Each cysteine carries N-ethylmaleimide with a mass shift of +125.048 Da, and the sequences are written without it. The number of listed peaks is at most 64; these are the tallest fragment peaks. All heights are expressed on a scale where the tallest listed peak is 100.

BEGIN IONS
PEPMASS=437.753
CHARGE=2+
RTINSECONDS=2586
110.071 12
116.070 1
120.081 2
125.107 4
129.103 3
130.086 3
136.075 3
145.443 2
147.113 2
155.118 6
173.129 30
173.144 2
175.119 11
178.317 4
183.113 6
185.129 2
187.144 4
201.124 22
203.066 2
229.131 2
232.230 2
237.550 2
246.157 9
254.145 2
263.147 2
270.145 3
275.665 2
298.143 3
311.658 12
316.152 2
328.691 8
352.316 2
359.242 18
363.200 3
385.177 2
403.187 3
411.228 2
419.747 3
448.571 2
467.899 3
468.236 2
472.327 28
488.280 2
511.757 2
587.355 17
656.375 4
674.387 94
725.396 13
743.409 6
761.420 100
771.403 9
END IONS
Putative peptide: LSSDLLAR (confident)
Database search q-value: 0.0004; Precursor neutral mass: 873.491 Da
Marked peaks: {"y7": 761.420, "y6": 674.387, "a2": 173.129, "y4": 472.327, "b2": 201.124, "y3": 359.242, "y5": 587.355, "y1": 175.119, "y2": 246.157, "y6-H2O^2+": 328.691, "y7-H2O": 743.409, "b2-H2O": 183.113, "y6-H2O": 656.375, "b3-H2O": 270.145, "b4": 403.187, "int. SDL-H2O": 298.143, "int. SDL": 316.152, "int. SD": 203.066, "y2-NH3": 229.131, "b4-H2O": 385.177, "int. LA": 185.129}

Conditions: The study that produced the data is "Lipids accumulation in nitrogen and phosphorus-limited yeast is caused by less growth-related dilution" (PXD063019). The study covers Yarrowia lipolytica and Rhodotorula toruloides. Sample conditions: strain: IFO0880; material: cells; method: label-free data-dependent acquisition, Orbitrap Fusion Lumos. Peptides were generated by digestion with trypsin. Fragmentation: HCD.